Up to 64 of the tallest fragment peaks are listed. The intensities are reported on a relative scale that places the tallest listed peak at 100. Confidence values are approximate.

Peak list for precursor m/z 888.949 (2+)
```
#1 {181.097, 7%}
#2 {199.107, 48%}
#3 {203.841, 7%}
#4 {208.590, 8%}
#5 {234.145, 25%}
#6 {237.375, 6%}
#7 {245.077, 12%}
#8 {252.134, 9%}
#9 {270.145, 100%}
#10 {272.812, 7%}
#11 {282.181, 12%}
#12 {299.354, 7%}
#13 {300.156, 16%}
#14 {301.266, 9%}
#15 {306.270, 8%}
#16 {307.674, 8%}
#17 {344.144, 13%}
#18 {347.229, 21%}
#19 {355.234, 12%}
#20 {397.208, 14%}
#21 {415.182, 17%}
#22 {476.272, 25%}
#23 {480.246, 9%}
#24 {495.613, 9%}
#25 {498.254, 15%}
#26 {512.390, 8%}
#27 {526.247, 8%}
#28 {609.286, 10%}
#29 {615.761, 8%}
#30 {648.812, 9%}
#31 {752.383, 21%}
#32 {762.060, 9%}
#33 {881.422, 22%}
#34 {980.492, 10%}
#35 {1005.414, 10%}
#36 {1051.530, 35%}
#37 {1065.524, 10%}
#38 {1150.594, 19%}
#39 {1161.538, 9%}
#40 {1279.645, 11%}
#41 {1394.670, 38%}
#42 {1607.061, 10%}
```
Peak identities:
ion	m/z
y2 +SK	234.145
y3 +L	347.229
y4 +E	476.272
y6 +FE	752.383
y7 +E	881.422
y8 +V	980.492
y9 +A	1051.530
y10 +V	1150.594
y11 +E	1279.645
y12 +D	1394.670
b2 +TP	199.107
b3 +A	270.145
b5 +ID	498.254
b2-18	181.097
b3-18	252.134
b5-18	480.246
b6-18	609.286
internal-DE	245.077
internal-PAI	282.181
internal-AID	300.156
internal-DEV	344.144
internal-PAID	397.208
internal-DEVA	415.182
internal-PAIDE	526.247
Peptide call: TPAIDEVAVEFEELSK (secure)
Formula: C79H125N17O29; Calculated monoisotopic mass: 1775.8829 Da; Bonds covered: 12 of 15; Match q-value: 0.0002; Species: Chlorobaculum tepidum

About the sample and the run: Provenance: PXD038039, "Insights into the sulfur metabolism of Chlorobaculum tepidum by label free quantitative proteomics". The sample material stems from Chlorobaculum tepidum TLS. Sample details: material: extracellular sulfur globules; time: 40 hours post incubation. The sample was digested using trypsin. The technique used to fragment the peptides was HCD.